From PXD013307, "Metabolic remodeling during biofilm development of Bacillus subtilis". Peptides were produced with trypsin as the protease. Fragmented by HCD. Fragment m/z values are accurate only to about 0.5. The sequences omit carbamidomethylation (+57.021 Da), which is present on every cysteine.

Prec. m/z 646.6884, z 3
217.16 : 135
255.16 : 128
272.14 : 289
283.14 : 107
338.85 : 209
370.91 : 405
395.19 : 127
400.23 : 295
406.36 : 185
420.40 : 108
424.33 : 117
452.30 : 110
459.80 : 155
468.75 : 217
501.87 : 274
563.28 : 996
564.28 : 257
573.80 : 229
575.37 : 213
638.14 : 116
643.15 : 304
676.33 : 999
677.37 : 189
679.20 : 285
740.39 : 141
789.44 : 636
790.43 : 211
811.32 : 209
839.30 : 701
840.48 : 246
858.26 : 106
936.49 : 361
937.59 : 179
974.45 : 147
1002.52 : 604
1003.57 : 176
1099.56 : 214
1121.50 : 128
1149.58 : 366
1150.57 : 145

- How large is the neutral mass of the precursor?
  The neutral mass is 1937.043 Da, from (m/z − 1.00728) × 3.

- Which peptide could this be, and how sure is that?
  VEREEPVYFLLYKPR
Reliability: secure, 99%
Alternatives: nothing close

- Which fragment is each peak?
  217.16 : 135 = ?
255.16 : 128 = y2-NH3
272.14 : 289 = y2
283.14 : 107 = ?
338.85 : 209 = y5^2
370.91 : 405 = b6^2
395.19 : 127 = y6^2
400.23 : 295 = y3
406.36 : 185 = ?
420.40 : 108 = b7^2
424.33 : 117 = ?
452.30 : 110 = ?
459.80 : 155 = ?
468.75 : 217 = y7^2
501.87 : 274 = b8^2
563.28 : 996 = y4
564.28 : 257 = y4 iso1
573.80 : 229 = ?
575.37 : 213 = b9^2
638.14 : 116 = ?
643.15 : 304 = b5
676.33 : 999 = y5
677.37 : 189 = y5 iso1
679.20 : 285 = ?
740.39 : 141 = b6
789.44 : 636 = y6
790.43 : 211 = y6 iso1
811.32 : 209 = ?
839.30 : 701 = b7
840.48 : 246 = b7 iso1
858.26 : 106 = ?
936.49 : 361 = y7
937.59 : 179 = y7 iso1
974.45 : 147 = ?
1002.52 : 604 = b8
1003.57 : 176 = b8 iso1
1099.56 : 214 = y8
1121.50 : 128 = ?
1149.58 : 366 = b9
1150.57 : 145 = b9 iso1

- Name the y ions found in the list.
  y2, y3, y4, y5, y6, y7 and y8.